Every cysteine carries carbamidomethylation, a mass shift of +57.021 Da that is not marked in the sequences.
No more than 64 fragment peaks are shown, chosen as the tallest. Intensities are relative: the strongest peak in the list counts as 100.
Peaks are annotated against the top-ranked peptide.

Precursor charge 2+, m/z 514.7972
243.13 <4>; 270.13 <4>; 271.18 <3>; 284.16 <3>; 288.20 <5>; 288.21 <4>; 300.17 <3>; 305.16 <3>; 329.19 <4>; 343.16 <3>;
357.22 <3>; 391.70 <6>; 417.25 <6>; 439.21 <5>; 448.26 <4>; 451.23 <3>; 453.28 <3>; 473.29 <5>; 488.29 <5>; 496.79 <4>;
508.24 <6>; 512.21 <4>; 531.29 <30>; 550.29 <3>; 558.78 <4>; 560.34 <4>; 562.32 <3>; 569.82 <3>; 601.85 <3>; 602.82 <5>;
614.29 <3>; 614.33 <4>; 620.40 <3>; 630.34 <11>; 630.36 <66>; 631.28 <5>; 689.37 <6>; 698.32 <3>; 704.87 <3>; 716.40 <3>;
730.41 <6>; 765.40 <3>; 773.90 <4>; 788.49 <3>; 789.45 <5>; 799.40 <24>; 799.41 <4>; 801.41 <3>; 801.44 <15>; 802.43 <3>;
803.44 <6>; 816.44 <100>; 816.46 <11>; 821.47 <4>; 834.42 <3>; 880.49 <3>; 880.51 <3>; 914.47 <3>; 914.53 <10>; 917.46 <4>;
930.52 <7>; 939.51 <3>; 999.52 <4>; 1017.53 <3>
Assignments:
288.21 y2
417.25 y3
531.29 y4
630.36 y5
816.44 y6
271.18 y2-NH3
799.41 y6-NH3
243.13 int. EI
300.17 int. LW
343.16 int. VNE
Best match: VLWVNEIR
Confidence: almost certain
Elemental formula: C48H77N13O12 | Error: -1.6 ppm | Bonds covered: 5 of 7 | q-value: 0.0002 | Protein match: Cell surface protein SprA (sprA, A0A3M7TB84) | Organism: Chryseobacterium nematophagum | Measured neutral mass: 1027.580 Da

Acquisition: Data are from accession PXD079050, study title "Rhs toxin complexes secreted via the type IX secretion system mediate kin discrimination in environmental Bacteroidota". Sampled organism(s): Chryseobacterium nematophagum. Sample details: material: culture supernatant (secreted proteins); genotype: wild type; time: overnight culture; extract: TCA precipitation. Protease for the digest: trypsin. The measurements were made on timsTOF HT.